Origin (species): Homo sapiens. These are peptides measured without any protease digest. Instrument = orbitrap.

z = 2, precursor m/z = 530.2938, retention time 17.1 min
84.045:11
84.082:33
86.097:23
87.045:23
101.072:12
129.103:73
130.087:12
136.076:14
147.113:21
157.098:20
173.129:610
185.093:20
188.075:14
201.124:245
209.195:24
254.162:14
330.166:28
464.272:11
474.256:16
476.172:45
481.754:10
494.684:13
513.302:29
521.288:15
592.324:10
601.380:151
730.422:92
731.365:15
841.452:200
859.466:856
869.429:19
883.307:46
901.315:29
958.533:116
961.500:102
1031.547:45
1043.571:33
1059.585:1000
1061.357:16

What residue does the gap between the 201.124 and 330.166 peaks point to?
The match is glutamate (E): gap 129.042, residue mass 129.043.

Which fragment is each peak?
147.113: y1
601.380: y5
730.422: y6
859.466: y7
958.533: y8
201.124: b2
330.166: b3
129.103: y1-H2O
130.087: y1-NH3
841.452: y7-H2O
173.129: a2
521.288: parent-H2O(2+)
1059.585: parent
84.045: E-H2O immonium
84.082: K-NH3 immonium
86.097: L/I immonium
101.072: Q immonium

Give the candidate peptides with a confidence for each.
TVEEGQRLK (0.99)

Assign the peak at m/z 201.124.
The peak at m/z 201.124 is assigned to b2, which represents the first 2 residues (TV), charge 1+.

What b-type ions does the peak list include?
b2 and b3.

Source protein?
TRAF2 and NCK-interacting protein kinase (TNIK, Q9UKE5), residues 1198 to 1206; number of other genes with the same peptide: 2.

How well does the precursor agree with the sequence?
A theoretical m/z of 530.2933 puts the error at +1.0 ppm.